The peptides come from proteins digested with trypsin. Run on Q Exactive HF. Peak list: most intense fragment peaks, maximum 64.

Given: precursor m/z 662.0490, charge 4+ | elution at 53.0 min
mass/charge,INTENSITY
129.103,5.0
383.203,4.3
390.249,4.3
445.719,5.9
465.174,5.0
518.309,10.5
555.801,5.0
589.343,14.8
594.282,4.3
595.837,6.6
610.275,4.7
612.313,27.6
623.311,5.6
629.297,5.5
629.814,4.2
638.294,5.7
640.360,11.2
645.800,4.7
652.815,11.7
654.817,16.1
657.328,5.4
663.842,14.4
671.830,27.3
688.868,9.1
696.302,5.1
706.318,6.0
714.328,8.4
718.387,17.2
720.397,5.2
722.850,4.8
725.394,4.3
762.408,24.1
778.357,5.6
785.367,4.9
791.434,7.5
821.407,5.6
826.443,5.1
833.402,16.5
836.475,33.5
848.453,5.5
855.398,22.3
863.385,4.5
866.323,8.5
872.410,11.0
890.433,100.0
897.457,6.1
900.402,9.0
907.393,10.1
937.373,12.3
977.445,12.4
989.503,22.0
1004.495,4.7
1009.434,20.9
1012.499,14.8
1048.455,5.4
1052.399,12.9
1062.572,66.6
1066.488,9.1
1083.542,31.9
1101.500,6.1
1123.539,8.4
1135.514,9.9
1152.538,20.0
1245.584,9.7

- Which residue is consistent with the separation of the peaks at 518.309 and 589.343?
  Delta = 71.034; match: alanine (A) (residue mass 71.037).

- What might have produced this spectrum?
  NPGIM[Oxidation]VGM[Oxidation]EEKDC[Carbamidomethyl]YVGDEAQSKR
Match probability: 99%
Competing matches: none found

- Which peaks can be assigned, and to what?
  390.25 (y3); 518.31 (y4); 589.34 (y5); 718.39 (y6); 833.40 (y7); 890.43 (y8); 445.72 (y8^2); 989.50 (y9); 714.33 (y12^2); 778.36 (y13^2); 907.39 (y15^2); 1009.43 (y17^2); 706.32 (y18^3); 872.41 (y8-H2O)

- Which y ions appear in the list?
  y3, y4, y5, y6, y7, y8, y9, y12, y13, y15, y17 and y18.

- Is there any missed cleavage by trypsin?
  2 in total, after K11 and K22.

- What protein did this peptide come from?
  Actin (ACT1, P53476, Toxoplasma gondii), residues 41 to 63.